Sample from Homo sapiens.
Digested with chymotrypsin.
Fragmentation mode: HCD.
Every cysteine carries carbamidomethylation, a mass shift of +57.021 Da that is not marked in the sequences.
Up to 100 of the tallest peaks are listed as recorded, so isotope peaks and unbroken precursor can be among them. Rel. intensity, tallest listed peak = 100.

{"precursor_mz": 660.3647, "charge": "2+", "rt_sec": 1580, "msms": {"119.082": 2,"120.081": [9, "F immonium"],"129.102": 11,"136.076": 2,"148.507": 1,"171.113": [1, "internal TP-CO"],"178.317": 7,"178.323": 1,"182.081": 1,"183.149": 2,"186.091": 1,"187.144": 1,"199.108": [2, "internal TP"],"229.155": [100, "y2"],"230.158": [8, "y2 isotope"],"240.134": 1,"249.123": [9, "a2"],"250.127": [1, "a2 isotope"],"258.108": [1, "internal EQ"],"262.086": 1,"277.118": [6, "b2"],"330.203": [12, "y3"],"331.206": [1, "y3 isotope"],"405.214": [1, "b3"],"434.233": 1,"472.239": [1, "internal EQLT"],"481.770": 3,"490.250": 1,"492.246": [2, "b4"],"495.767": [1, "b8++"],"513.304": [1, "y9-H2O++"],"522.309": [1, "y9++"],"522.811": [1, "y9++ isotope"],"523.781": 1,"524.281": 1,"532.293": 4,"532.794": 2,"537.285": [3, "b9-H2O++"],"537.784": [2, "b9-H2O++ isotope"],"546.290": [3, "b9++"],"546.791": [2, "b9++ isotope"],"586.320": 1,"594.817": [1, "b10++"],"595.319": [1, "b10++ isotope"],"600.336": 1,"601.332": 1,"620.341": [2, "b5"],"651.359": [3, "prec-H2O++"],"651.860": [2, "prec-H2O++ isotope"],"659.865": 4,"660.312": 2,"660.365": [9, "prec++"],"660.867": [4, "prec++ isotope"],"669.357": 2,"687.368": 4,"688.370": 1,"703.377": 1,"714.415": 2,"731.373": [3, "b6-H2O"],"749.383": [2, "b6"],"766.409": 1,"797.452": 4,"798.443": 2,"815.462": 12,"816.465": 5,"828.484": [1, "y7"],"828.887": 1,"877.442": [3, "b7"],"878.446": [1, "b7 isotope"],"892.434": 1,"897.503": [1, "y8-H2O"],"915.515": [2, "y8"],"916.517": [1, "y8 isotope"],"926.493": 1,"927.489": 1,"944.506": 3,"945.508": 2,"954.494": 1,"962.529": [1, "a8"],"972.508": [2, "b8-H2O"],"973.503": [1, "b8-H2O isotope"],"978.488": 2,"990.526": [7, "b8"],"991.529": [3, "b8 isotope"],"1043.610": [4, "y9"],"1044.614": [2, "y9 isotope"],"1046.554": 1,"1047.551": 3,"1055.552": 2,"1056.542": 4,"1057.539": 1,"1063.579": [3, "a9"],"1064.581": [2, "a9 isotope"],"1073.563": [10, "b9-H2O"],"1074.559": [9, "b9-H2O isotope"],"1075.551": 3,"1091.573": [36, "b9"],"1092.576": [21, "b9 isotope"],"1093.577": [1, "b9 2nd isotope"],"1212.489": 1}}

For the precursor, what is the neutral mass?
Subtract 1.00728 from the m/z and multiply the result by 2: 1318.715 Da.

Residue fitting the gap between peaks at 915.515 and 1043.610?
Here the gap is 128.095, a match for lysine (K) with its residue mass of 128.095.

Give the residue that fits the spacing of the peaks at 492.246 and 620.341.
Taking the difference yields 128.095, in agreement with lysine (K), residue mass 128.095.

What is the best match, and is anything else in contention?
FEKSKEQLTPL
Estimated probability: 0.99

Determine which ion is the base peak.
The signal at m/z 229.155 corresponds to y2, namely the last 2 residues (PL), charge 1+.